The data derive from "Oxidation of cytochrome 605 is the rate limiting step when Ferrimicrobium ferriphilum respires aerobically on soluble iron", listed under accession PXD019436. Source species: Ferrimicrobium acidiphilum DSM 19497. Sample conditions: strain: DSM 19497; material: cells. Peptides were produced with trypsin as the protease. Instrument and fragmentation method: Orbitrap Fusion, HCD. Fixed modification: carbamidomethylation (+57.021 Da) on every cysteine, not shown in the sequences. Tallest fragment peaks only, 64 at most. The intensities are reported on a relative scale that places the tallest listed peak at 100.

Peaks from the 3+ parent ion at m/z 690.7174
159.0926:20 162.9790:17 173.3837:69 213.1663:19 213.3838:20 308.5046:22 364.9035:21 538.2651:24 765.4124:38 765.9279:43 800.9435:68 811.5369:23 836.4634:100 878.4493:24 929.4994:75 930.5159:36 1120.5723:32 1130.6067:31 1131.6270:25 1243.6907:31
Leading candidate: VLWAAGGTAIAEGISHYILK (prob. 90%)
Molecular formula: C97H152N24O26
Monoisotopic mass: 2069.1310 Da
Error: -0.3 ppm
Cleavages seen: 6 of 19
Species: Ferrimicrobium acidiphilum
Stretches of unproven order: V1-L2, G6-A9, A11-K20
Fragment ions: [(159.0926, "W immonium"), (765.4124, "y15++"), (800.9435, "y16++"), (836.4634, "y17++"), (929.4994, "y18++"), (1130.6067, "y10"), (1243.6907, "y11")]